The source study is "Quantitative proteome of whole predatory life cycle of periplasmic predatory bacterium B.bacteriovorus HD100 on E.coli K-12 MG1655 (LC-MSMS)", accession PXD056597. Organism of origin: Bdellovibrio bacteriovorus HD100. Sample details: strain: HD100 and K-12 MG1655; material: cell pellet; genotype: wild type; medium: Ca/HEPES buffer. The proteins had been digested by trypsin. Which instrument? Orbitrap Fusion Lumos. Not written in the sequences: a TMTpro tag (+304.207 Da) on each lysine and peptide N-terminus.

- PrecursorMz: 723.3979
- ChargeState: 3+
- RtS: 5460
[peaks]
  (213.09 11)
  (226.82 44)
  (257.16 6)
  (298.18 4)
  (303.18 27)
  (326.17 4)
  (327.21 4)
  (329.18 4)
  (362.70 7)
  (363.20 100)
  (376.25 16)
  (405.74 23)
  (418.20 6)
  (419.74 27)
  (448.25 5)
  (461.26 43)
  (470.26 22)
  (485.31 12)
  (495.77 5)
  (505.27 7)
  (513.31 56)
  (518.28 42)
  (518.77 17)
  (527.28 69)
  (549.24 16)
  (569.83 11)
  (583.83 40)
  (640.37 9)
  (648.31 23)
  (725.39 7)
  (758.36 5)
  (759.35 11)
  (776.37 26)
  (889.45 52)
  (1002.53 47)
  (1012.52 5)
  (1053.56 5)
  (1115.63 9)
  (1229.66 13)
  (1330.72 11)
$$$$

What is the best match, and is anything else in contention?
{"AHPDITNILLQVMDAGR": "near certain"}

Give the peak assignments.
[(213.09, "int PD"), (257.16, "b2^2+"), (303.18, "y3"), (326.17, "int PDI"), (329.18, "int ITN"), (363.20, "b4^2+"), (376.25, "b1"), (418.20, "y4"), (419.74, "b5^2+"), (461.26, "b6-H2O^2+"), (470.26, "b6^2+"), (485.31, "a2"), (513.31, "b2"), (518.28, "b7-H2O^2+"), (518.77, "b7-NH3^2+"), (527.28, "b7^2+"), (549.24, "y5"), (583.83, "b8^2+"), (640.37, "b9^2+"), (648.31, "y6"), (725.39, "b4"), (758.36, "y7-H2O"), (759.35, "y7-NH3"), (776.37, "y7"), (889.45, "y8"), (1002.53, "y9"), (1053.56, "b7"), (1115.63, "y10"), (1229.66, "y11"), (1330.72, "y12")]

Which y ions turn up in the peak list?
y3, y4, y5, y6, y7, y8, y9, y10, y11 and y12.

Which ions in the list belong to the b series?
b1, b2, b4, b5, b6, b7, b8 and b9.